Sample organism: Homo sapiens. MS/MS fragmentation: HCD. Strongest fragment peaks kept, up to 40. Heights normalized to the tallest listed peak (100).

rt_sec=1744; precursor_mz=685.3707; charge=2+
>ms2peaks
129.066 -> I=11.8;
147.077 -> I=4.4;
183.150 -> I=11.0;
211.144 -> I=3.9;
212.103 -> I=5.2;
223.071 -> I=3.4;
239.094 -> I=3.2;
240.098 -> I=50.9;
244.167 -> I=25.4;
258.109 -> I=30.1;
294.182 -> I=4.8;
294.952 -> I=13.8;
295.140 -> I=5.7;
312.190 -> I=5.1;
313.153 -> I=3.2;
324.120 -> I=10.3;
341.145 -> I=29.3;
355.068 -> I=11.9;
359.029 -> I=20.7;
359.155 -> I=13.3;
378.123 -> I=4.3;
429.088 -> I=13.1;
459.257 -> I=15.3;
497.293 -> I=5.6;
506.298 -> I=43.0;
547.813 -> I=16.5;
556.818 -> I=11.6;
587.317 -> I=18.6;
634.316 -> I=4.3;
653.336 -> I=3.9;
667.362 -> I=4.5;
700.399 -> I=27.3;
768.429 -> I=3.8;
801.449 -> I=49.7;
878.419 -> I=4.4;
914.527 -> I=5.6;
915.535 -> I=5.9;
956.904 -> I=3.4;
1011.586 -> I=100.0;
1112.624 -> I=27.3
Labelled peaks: 1011.586 (y_9); 240.098 (b_2-H2O); 801.449 (y_7); 506.298 (y_9++); 258.109 (b_2); 341.145 (b_3-H2O); 700.399 (y_6); 1112.624 (y_10); 244.167 (y_2); 587.317 (y_5); 547.813 (y_10-H2O++); 459.257 (y_4); 359.155 (b_3); 556.818 (y_10++); 183.150 (internal PL-CO); 915.535 (y_8 iso1); 295.140 (internal SQP-H2O); 497.293 (y_9-H2O++); 914.527 (y_8); 312.190 (internal TPL); 294.182 (internal TPL-H2O); 211.144 (internal PL); 313.153 (internal SQP)
Possible sequences: {"EQTPLTLQSQPK": "firm"}
Formula: C59H100N16O21
Theoretical neutral mass: 1368.7249 Da
Precursor error: +1.4 ppm
Source protein: Zinc finger and SCAN domain-containing protein 9 (ZSCAN9, O15535)
Species: Homo sapiens
Measured neutral mass: 1368.727 Da
Residues the ladder does not order: E1-Q2, S9-Q10, P11-K12